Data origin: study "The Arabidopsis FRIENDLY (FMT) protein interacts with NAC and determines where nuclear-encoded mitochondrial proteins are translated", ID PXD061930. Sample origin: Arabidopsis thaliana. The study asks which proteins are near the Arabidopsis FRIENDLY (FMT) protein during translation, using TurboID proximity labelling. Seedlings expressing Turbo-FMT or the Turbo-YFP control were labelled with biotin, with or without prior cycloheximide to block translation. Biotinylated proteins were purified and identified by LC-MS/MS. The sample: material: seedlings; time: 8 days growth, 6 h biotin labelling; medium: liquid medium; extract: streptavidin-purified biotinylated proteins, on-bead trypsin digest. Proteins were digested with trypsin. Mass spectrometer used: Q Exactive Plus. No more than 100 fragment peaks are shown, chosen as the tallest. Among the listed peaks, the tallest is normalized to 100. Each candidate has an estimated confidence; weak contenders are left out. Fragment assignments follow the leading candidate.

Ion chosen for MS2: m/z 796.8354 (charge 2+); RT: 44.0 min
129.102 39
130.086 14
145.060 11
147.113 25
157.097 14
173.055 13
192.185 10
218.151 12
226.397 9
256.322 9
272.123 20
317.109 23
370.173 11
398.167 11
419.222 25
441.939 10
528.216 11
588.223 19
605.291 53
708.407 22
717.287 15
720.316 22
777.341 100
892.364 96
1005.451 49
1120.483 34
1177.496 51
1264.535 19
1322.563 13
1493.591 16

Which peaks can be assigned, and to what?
[(147.113, "y1 +K"), (218.151, "y2 +A"), (419.222, "y4 +SN"), (605.291, "y6 +GE"), (720.316, "y7 +N[Deamidated]"), (777.341, "y8 +G"), (892.364, "y9 +D"), (1005.451, "y10 +L"), (1120.483, "y11 +D"), (1177.496, "y12 +G"), (1264.535, "y13 +S"), (1493.591, "y16 +GDG"), (157.097, "b2 +VG"), (272.123, "b3 +D"), (588.223, "b7"), (130.086, "y1-NH3"), (398.167, "b5-H2O"), (129.102, "a2"), (145.060, "int GS"), (173.055, "int GD"), (317.109, "int GDGS")]

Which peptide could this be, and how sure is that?
1. VGDGSGDLDGN[Deamidated]GESNAK, probability 99%

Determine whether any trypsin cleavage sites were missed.
Missed cleavages: none.

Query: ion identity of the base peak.
The ion y8 accounts for m/z 777.341: the last 8 residues (GNGESNAK), charge 1+.

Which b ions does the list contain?
b2, b3 and b7.

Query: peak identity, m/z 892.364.
Peak m/z 892.364 -> y9: the last 9 residues (DGNGESNAK), charge 1+.